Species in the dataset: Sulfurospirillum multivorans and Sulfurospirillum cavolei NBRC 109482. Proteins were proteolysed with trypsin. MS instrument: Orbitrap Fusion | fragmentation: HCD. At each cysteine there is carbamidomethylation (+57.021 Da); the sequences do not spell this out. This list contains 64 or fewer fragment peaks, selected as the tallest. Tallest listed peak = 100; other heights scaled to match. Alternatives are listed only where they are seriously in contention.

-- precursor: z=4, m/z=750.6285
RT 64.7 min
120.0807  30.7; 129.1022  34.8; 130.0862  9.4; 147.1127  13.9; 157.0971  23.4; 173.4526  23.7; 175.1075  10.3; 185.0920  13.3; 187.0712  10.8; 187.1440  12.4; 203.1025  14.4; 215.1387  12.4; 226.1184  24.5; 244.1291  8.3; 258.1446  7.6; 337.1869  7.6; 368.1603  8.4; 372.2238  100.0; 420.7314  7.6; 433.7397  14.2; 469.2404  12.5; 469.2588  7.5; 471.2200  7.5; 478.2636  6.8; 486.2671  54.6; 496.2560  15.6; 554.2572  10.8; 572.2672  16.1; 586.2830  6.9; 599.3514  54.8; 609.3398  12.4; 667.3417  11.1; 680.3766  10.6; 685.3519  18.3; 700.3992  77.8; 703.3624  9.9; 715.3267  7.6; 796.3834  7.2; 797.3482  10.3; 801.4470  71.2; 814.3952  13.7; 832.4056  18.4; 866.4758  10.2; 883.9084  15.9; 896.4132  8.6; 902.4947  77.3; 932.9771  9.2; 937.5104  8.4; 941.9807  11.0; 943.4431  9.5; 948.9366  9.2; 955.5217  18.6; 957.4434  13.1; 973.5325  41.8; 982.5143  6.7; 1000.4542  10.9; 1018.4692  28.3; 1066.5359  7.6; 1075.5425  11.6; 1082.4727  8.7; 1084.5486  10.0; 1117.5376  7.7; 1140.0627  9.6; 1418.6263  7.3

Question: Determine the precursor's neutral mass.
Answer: 2998.485 Da, where the mass equals 4 times (m/z − 1.00728).

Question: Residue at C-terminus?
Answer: Lysine, i.e. K.

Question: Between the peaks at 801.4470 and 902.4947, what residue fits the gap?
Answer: The match is threonine (T): gap 101.0477, residue mass 101.0477.

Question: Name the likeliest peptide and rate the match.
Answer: {"VGSGSTTLEGEVDDAKYGFIATTTLNPQK": "99%"}

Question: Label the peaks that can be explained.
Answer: 120.0807: imm F | 129.1022: a2 | 130.0862: y1-NH3 | 147.1127: y1 | 157.0971: b2 | 175.1075: int TT-CO | 185.0920: int TT-H2O | 187.0712: int EG | 187.1440: int TL-CO | 203.1025: int TT | 215.1387: int TL | 226.1184: b3-H2O | 244.1291: b3 | 258.1446: y2-NH3 | 368.1603: int YGF | 372.2238: y3 | 469.2404: y4-NH3 | 471.2200: b6-H2O | 478.2636: y9-H2O++ | 486.2671: y4 | 496.2560: int KYGF | 572.2672: b7-H2O | 599.3514: y5 | 685.3519: b8-H2O | 700.3992: y6 | 703.3624: b8 | 801.4470: y7 | 814.3952: b9-H2O | 832.4056: b9 | 883.9084: b18++ | 902.4947: y8 | 932.9771: y17-H2O++ | 941.9807: y17++ | 948.9366: b19-NH3++ | 955.5217: y9-H2O | 957.4434: b19++ | 973.5325: y9 | 982.5143: y18-H2O++ | 1000.4542: b11-H2O | 1018.4692: b11 | 1075.5425: y20-H2O++ | 1084.5486: y20++ | 1117.5376: b12 | 1140.0627: y21-H2O++ | 1418.6263: b15

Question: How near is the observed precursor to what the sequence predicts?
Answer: A theoretical m/z of 750.6266 puts the error at +2.6 ppm.